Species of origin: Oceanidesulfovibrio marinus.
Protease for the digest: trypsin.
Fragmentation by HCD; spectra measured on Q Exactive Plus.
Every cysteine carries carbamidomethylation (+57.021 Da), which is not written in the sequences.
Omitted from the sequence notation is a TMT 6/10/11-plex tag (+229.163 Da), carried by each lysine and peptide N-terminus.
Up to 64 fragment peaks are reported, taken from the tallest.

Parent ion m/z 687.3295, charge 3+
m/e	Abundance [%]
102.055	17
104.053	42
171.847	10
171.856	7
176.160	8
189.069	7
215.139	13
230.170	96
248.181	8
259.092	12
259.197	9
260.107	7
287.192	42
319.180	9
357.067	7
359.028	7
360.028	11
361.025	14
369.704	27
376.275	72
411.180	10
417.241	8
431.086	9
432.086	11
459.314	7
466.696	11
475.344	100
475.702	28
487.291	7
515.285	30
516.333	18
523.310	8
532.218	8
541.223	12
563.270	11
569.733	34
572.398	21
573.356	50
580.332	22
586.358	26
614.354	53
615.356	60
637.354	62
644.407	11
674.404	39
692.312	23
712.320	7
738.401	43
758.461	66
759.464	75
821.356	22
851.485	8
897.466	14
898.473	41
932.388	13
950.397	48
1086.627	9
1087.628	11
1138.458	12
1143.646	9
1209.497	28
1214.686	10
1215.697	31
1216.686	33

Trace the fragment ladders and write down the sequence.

With m/z 687.3295 and charge 3+, the precursor has a neutral mass of 2058.967 Da.

y series, C-terminal end first, starting from the mass of water plus a proton (19.018):
y1 376.275: +357.257 = K(+229.16)
y2 523.310: +147.035 = M(+15.99)
y3 580.332: +57.022 = G
y4 637.354: +57.022 = G
y5 738.401: +101.047 = T
y6 851.485: +113.084 = L/I
Mass difference, last y ion to MH+: 1208.49 = an unread stretch

b ions in order from the N-terminus, measured from a proton (1.007):
b 563.270: +562.263 = a gap that could be M(+15.99) + W, after taking off the terminal +229.16
b 692.312: +129.042 = E
b 821.356: +129.044 = E
b 950.397: +129.041 = E
b 1138.458: +188.061 = a gap that could be G + M, or S + T
b 1209.497: +71.039 = A

So far the sequence reads (562.263 Da)EEE(188.061 Da)ALTGGM[+15.9949]K, with masses in place of the unread parts. Each L may be isoleucine.

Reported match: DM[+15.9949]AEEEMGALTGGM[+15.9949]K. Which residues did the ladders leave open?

Gap 562.263 -> [+229.1629]-DM[+15.9949]A (562.262)
Gap 188.061 -> MG (188.062)
Its calculated mass is 2058.968 Da, and the precursor gives 2058.967.

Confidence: 99%
Interpreted peaks: y1 at 376.28 | y2 at 523.31 | y3 at 580.33 | y4 at 637.35 | y4²⁺ at 319.18 | y5 at 738.40 | y5²⁺ at 369.70 | y6 at 851.49 | b3 at 563.27 | b4 at 692.31 | b5 at 821.36 | b6 at 950.40 | b8 at 1138.46 | b9 at 1209.50 | y2-CH4SO at 459.31 | y3-CH4SO at 516.33 | y4-CH4SO at 573.36 | y5-CH4SO at 674.40 | y6-H2O²⁺ at 417.24 | b6-H2O at 932.39 | int. MGA at 260.11 | E immonium at 102.06 | M immonium at 104.05 | intact tag at 230.17